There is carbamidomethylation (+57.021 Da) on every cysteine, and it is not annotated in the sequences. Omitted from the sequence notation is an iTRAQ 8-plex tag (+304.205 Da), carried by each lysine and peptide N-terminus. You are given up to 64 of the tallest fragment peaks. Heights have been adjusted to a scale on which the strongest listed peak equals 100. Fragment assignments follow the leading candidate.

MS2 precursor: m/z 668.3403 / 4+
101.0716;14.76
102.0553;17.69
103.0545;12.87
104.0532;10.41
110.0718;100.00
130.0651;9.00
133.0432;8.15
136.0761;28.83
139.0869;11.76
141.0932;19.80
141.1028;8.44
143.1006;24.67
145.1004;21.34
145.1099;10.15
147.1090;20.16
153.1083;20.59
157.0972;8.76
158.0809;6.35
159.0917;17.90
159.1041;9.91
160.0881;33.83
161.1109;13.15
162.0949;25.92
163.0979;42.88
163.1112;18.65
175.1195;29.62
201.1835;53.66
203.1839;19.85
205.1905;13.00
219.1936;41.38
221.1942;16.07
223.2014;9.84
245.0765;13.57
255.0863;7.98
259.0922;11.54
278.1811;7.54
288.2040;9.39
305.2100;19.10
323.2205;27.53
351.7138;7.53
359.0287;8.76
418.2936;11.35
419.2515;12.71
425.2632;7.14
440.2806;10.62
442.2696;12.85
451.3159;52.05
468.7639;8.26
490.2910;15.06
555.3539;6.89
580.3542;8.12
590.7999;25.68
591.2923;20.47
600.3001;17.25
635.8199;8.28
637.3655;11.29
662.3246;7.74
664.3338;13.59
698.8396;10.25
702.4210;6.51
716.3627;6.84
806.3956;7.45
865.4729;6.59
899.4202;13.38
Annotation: {"y1": 451.3159, "y2": 580.3542, "b1": 442.2696, "b2": 555.3539, "b2^2": 278.1811, "b3": 702.4210, "b3^2": 351.7138, "b5^2": 468.7639, "b7^2": 590.7999, "b8^2": 664.3338, "b9-H2O^2": 698.8396, "imm E": 102.0553, "imm M": 104.0532, "imm H": 110.0718, "imm Y": 136.0761, "cleaved tag": 305.2100}
Match: HLFYAEDFSTMDEISEK - 90%
Modifications: only the fixed ones
Elemental formula: C106[13C]14H180N26[15N]2O38S
Theoretical neutral mass: 2669.3144 Da
Error: +6.6 ppm
Cleavages seen: 8 of 16
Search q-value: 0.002
Protein match: Matrilin-2 (MATN2, O00339)
Taxon: Homo sapiens
Observed mass: 2669.332 Da

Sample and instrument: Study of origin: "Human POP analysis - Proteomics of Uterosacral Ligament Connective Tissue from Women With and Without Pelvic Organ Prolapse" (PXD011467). The material is from Homo sapiens. For digestion, trypsin was used. The instrument was Q Exactive.